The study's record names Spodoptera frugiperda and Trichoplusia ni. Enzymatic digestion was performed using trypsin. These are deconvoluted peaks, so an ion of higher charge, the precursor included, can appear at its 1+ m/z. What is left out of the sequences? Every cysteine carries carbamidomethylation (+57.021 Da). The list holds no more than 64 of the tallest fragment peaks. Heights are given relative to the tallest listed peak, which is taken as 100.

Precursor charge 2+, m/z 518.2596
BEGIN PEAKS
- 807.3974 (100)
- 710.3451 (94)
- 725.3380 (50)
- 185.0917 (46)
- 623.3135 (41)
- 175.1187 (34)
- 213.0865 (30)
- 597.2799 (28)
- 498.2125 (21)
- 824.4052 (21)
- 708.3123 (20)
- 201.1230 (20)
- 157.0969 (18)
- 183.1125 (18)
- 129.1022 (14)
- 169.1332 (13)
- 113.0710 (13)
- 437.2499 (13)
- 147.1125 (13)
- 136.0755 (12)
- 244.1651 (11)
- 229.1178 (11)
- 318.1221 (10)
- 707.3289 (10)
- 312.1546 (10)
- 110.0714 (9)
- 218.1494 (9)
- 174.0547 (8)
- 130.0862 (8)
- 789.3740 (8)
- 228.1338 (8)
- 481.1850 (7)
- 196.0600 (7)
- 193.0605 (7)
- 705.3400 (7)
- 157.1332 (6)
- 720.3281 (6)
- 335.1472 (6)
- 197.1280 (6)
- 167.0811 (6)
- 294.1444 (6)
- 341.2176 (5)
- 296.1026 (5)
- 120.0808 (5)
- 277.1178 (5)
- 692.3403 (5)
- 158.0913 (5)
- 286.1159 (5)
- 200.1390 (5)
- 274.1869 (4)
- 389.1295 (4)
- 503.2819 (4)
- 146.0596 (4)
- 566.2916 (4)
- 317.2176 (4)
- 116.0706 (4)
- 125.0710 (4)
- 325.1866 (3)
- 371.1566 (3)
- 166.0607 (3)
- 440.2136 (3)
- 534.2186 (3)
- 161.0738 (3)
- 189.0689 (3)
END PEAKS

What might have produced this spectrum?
{"LDPSGEYVR": "very high, 99%"}

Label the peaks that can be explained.
ion	m/z
immonium Y	136.0755
internal-PS-CO	157.0969
y1-NH3	158.0913
internal-PS-H2O	167.0811
y1	175.1187
internal-PS	185.0917
a2	201.1230
internal-DP	213.0865
b2	229.1178
y2	274.1869
internal-PSGE	371.1566
y3	437.2499
internal-PSGEY	534.2186
y4	566.2916
y5	623.3135
y6-H2O	692.3403
y6	710.3451
y7	807.3974

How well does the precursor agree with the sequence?
By calculation the m/z is 518.2589, which means an error of +1.3 ppm.

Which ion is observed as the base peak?
That's y7 at m/z 807.3974, in other words the last 7 residues (PSGEYVR), charge 1+.

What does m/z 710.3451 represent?
The ion at m/z 710.3451 is y6, corresponding to the last 6 residues (SGEYVR), charge 1+.

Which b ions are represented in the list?
b2.